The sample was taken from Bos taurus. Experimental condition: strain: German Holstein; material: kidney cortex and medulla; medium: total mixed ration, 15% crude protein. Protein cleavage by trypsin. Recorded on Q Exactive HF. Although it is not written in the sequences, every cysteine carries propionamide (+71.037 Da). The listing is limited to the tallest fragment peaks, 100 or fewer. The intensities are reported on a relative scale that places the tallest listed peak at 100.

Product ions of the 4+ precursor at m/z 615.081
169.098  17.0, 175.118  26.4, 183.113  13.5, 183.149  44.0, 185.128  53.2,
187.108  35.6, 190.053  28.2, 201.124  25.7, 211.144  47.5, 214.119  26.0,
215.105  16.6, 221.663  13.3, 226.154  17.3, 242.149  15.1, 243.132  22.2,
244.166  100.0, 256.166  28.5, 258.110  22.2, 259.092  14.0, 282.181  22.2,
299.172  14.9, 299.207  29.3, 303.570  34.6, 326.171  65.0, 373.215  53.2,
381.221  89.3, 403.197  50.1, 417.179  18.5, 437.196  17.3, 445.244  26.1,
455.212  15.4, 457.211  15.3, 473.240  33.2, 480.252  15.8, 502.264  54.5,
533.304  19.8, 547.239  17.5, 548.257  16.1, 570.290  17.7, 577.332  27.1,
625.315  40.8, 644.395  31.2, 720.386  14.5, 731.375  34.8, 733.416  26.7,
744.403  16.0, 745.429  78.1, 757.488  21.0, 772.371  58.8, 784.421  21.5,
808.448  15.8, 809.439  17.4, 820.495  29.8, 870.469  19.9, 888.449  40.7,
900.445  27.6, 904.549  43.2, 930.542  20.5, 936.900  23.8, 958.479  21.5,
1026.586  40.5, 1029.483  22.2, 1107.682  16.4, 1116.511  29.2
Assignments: y2 = 244.17 | y5 = 577.33 | y7 = 745.43 | y7^2 = 373.22 | y10 = 1026.59 | b2 = 185.13 | b3 = 256.17 | b8 = 731.38 | y2-H2O = 226.15 | AAV internal = 242.15 | ADA internal = 258.11 | PLA internal = 282.18 | VEP internal = 326.17 | APAY internal = 403.20 | EPID internal = 455.21 | PIDF internal = 473.24 | PAYAV internal = 502.26 | PIDFP internal = 570.29
Ranking:
- IAAFADAAVEPIDFPLAPAYAVPK | very likely
Mods: none; Chemical formula: C118H177N25O32; Calculated mass: 2456.2991 Da; Bonds covered: 7 of 23; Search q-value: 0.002; Neutral mass: 2456.295 Da; Stretches of unproven order: I1-A2, F4-A8, V9-F14, P15-A17, P18-A19, Y20-V22, P23-K24